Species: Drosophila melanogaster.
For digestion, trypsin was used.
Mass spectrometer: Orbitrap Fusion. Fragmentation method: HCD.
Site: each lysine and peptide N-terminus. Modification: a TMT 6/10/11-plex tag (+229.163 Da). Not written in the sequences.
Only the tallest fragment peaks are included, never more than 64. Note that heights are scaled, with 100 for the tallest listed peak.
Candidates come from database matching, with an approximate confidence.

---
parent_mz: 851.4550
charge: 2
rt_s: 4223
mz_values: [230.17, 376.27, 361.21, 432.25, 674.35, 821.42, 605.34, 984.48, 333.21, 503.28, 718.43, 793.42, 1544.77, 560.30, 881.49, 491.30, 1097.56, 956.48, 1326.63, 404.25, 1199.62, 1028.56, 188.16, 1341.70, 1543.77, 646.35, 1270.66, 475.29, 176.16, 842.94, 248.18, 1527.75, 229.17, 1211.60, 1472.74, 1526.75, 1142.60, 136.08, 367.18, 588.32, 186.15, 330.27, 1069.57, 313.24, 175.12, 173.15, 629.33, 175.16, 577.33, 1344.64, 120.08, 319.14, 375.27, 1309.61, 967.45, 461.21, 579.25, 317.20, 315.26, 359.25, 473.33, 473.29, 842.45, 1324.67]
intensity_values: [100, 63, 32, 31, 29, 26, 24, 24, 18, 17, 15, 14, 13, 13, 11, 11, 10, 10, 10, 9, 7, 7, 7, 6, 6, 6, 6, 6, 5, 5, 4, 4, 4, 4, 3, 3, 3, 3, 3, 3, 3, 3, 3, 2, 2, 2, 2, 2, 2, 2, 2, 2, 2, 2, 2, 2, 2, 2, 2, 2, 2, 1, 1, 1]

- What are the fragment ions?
  376.27 is y1 | 491.30 is y2 | 605.34 is y3 | 718.43 is y4 | 881.49 is y5 | 1028.56 is y6 | 1142.60 is y7 | 1199.62 is y8 | 1270.66 is y9 | 1341.70 is y10 | 361.21 is b1 | 432.25 is b2 | 503.28 is b3 | 560.30 is b4 | 674.35 is b5 | 821.42 is b6 | 984.48 is b7 | 1097.56 is b8 | 1211.60 is b9 | 1326.63 is b10 | 359.25 is y1-NH3 | 473.29 is y2-H2O | 588.32 is y3-NH3 | 1324.67 is y10-NH3 | 967.45 is b7-NH3 | 1309.61 is b10-NH3 | 333.21 is a1 | 404.25 is a2 | 475.29 is a3 | 646.35 is a5 | 793.42 is a6 | 956.48 is a7 | 1069.57 is a8 | 842.45 is p-H2O²⁺ | 842.94 is p-NH3²⁺ | 319.14 is GNF internal | 120.08 is F immonium | 136.08 is Y immonium | 230.17 is intact tag

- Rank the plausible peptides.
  {"MAAGNFYINDK": "99%"}

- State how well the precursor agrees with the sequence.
  The m/z calculates to 851.4554, so the error is -0.4 ppm.